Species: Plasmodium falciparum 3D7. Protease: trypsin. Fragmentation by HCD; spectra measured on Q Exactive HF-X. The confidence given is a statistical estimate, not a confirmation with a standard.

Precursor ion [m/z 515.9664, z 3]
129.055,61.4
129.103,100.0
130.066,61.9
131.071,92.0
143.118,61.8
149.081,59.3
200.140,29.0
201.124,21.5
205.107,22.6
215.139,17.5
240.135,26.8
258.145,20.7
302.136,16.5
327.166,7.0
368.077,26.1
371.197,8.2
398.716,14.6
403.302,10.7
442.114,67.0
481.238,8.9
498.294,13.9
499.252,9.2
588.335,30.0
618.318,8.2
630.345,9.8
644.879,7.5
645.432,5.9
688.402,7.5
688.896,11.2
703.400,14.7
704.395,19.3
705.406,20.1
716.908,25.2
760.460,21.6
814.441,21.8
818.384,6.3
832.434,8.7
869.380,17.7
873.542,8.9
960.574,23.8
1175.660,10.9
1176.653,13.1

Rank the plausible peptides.
LGSISQSIDEIKKK
Confidence: 0.99

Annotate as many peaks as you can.
129.103 y1-H2O, 143.118 a2, 240.135 b3-H2O, 258.145 b3, 403.302 y3, 588.335 y10++, 644.879 y11++, 645.432 y5, 688.402 y12++, 716.908 y13++, 760.460 y6, 873.542 y7, 960.574 y8, 1175.660 y10

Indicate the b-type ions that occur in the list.
b3.

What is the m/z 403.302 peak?
m/z 403.302: y3, the last 3 residues (KKK), charge 1+.

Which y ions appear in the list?
y3, y5, y6, y7, y8, y10, y11, y12 and y13.